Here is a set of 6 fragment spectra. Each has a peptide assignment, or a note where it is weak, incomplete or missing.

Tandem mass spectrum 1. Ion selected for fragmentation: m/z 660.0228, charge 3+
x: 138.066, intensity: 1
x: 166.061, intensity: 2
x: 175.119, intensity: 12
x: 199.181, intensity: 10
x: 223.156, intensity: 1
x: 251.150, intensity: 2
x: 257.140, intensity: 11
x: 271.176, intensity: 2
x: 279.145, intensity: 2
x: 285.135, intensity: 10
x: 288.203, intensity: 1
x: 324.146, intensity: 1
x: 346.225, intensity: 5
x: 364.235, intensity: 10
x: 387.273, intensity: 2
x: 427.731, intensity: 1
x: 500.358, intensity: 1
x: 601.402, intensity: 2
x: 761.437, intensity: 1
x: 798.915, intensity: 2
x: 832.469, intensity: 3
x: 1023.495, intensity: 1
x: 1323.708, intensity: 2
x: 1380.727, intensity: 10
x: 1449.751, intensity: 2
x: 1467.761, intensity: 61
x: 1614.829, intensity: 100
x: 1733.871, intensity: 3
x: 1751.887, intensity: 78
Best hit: LIHFSGVALGEAC[Carbamidomethyl]TIVLR, carrying a sodium ion in place of a proton (+21.982 Da) at an undetermined site
Certainty: high
Organism: Mus musculus
Assigned peaks: 175.119 is y1 +R, 288.203 is y2 +L, 387.273 is y3 +V, 500.358 is y4 +I, 601.402 is y5 +T, 761.437 is y6 +C[Carbamidomethyl], 832.469 is y7 +A, 1323.708 is y12, 1380.727 is y13 +G, 1467.761 is y14 +S, 1614.829 is y15 +F, 1751.887 is y16 +H, 364.235 is b3 +LIH, 271.176 is y2-NH3, 1023.495 is y9-NH3, 1449.751 is y14-H2O, 798.915 is y15-H2O++, 1733.871 is y16-H2O, 346.225 is b3-H2O, 199.181 is a2, 223.156 is internal IH-CO, 251.150 is internal IH, 257.140 is internal HF-CO, 285.135 is internal HF

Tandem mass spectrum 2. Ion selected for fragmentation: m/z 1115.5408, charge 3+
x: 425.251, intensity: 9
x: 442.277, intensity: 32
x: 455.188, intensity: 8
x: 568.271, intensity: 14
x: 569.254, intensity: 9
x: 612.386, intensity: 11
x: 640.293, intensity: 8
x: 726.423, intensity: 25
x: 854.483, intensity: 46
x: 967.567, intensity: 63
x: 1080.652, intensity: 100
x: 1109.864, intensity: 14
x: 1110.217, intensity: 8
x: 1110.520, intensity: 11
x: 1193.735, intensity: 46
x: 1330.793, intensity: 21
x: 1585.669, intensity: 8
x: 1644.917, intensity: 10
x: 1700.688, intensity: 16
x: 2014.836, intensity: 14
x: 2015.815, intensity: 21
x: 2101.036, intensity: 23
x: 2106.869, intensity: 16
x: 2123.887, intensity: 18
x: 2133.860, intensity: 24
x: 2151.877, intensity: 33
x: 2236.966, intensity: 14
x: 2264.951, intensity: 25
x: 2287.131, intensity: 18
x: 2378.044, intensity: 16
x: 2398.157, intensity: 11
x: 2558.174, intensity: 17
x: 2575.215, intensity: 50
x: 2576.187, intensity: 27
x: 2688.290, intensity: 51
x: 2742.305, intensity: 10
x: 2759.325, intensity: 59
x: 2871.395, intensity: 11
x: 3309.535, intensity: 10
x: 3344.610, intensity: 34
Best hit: ETGANLAIC[Carbamidomethyl]QWGFDDEANHLLLQNGLPAVR + a sodium ion in place of a proton (+21.982 Da) (site open)
Certainty: high
Organism: Mus musculus
Assigned peaks: 442.277 is y4, 612.386 is y6 +GL, 726.423 is y7 +N, 854.483 is y8 +Q, 967.567 is y9 +L, 1080.652 is y10 +L, 1193.735 is y11 +L, 1330.793 is y12 +H, 1644.917 is y15 +EAN, 2101.036 is y19, 2287.131 is y20 +W, 2575.215 is y22 +C[Carbamidomethyl]Q, 2688.290 is y23 +I, 2759.325 is y24 +A, 1585.669 is b14, 1700.688 is b15 +D, 2014.836 is b18 +EAN, 2151.877 is b19 +H, 2264.951 is b20 +L, 2378.044 is b21 +L, 425.251 is y4-NH3, 2398.157 is y21-NH3, 2558.174 is y22-NH3, 2742.305 is y24-NH3, 455.188 is b5-H2O, 568.271 is b6-H2O, 569.254 is b6-NH3, 640.293 is b7-NH3, 2133.860 is b19-H2O, 2123.887 is a19, 2236.966 is a20, 1109.864 is p-NH3+++, 3344.610 is p

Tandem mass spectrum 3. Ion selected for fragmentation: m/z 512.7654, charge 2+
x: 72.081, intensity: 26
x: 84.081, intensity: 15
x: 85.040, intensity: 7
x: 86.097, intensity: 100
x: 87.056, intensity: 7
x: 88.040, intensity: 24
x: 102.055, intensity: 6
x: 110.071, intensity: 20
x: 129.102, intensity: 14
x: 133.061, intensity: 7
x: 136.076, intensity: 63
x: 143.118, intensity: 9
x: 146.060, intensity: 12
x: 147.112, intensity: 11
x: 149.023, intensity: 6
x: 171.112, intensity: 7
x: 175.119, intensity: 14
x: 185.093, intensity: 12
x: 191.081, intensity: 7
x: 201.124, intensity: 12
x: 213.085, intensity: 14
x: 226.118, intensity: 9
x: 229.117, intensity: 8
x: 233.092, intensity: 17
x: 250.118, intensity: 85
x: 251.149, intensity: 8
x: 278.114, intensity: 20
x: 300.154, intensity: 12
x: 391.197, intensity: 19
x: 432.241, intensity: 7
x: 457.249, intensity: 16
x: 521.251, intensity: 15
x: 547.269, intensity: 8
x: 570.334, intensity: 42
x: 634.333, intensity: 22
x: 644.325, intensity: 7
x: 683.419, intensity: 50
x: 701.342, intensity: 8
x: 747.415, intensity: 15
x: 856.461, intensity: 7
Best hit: NYLIQM[Oxidation]AR
Certainty: very high
Elemental formula: C44H73N13O13S | Organism: Mus musculus
Assigned peaks: 175.119 is y1 +R, 521.251 is y4 +QM[Oxidation]A, 634.333 is y5 +I, 747.415 is y6 +L, 278.114 is b2 +NY, 391.197 is b3 +L, 457.249 is y4-CH4SO, 570.334 is y5-CH4SO, 683.419 is y6-CH4SO, 87.056 is a1, 250.118 is a2, 86.097 is immonium L/I, 136.076 is immonium Y

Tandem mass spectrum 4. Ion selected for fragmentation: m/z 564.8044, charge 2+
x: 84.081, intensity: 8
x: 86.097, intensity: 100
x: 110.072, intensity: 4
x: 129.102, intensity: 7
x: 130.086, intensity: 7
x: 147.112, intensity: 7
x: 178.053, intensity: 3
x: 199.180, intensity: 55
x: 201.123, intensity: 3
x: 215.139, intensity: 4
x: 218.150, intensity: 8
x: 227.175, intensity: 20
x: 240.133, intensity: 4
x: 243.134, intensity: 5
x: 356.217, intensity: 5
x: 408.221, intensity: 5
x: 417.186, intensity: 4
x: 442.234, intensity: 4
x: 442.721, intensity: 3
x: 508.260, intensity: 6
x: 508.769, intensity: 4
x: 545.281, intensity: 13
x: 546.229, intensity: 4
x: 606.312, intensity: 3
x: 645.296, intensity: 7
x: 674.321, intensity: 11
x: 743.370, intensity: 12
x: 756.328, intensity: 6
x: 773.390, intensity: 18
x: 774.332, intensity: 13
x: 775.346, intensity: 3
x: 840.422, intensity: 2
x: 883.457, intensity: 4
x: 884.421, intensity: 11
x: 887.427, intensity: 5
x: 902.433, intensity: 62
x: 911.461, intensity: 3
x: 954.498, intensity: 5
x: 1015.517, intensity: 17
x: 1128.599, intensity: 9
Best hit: LLEVEHPAAK plus a sodium ion in place of a proton (+21.982 Da), site not determined
Certainty: high
Organism: Mus musculus
Assigned peaks: 147.112 is y1 +K, 218.150 is y2 +A, 674.321 is y6, 773.390 is y7 +V, 902.433 is y8 +E, 1015.517 is y9 +L, 508.260 is y9++, 227.175 is b2 +LL, 356.217 is b3 +E, 606.312 is b5 +VE[Cation:Na], 743.370 is b6 +H, 840.422 is b7 +P, 911.461 is b8 +A, 129.102 is y1-H2O, 130.086 is y1-NH3, 201.123 is y2-NH3, 884.421 is y8-H2O, 199.180 is a2, 1128.599 is p, 215.139 is internal LE-CO, 240.133 is internal PAA, 243.134 is internal LE, 84.081 is immonium K-NH3, 86.097 is immonium L/I, 110.072 is immonium H

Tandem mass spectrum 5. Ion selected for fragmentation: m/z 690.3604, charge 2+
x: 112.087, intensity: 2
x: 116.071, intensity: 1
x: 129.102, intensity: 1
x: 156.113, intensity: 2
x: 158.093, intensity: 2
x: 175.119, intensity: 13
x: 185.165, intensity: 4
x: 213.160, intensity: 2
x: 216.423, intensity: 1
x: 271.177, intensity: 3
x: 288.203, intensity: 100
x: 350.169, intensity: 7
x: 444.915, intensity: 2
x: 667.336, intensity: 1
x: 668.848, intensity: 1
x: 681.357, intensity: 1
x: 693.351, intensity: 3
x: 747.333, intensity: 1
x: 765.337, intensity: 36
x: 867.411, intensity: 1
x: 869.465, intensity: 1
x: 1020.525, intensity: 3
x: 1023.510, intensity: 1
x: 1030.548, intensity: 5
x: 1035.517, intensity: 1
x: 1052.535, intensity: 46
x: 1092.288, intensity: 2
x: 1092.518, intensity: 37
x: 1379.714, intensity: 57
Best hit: VIDPATATSVDLR, carrying a sodium ion in place of a proton (+21.982 Da) at an undetermined site
Certainty: low
Assigned peaks: 175.119 is y1 +R, 288.203 is y2 +L, 1030.548 is y10, 213.160 is b2 +VI, 350.169 is b3 +D[Cation:Na], 1092.518 is b11, 158.093 is y1-NH3, 271.177 is y2-NH3, 185.165 is a2, 681.357 is p-H2O++, 1379.714 is p, 112.087 is immonium R-NH3

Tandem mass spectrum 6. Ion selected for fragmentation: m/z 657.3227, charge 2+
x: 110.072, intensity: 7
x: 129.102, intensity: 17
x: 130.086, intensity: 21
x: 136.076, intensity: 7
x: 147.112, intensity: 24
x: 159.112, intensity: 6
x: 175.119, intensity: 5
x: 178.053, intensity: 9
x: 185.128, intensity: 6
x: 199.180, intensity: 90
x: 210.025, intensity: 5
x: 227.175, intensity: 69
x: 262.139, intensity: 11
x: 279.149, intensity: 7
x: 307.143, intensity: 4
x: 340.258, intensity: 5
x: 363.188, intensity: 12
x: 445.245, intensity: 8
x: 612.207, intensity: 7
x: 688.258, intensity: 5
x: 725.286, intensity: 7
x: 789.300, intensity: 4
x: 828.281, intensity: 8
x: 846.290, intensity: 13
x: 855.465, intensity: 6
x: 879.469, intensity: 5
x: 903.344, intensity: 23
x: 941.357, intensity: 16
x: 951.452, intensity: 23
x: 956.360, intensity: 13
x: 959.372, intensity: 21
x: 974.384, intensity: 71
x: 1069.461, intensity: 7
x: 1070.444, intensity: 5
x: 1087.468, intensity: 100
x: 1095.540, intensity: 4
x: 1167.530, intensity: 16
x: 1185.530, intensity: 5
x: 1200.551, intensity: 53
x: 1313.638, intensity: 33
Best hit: ILIANTGMDTDK + a sodium ion in place of a proton (+21.982 Da) (site open)
Certainty: high
Organism: Mus musculus
Assigned peaks: 147.112 is y1 +K, 262.139 is y2 +D, 363.188 is y3 +T, 688.258 is y6 +GMD[Cation:Na], 789.300 is y7 +T, 903.344 is y8 +N, 974.384 is y9 +A, 1087.468 is y10 +I, 1200.551 is y11 +L, 227.175 is b2 +IL, 340.258 is b3 +I, 951.452 is b9, 1167.530 is b11 +TD, 129.102 is y1-H2O, 130.086 is y1-NH3, 1069.461 is y10-H2O, 1070.444 is y10-NH3, 199.180 is a2, 1313.638 is p, 185.128 is internal IA

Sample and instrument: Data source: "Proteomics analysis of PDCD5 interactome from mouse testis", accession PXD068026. The biological source of the sample is Mus musculus. PDCD5 immunoprecipitation from testis; SDS-PAGE, in-gel reduction, alkylation and trypsin digestion; C18 StageTip cleanup; nano-LC on 25 cm C18 column, 30 min gradient; Q Exactive Plus, HCD, data-dependent acquisition. The proteins were cleaved with trypsin. The instrument used was Q Exactive Plus. Note that fragments of known charge are reported as if singly charged.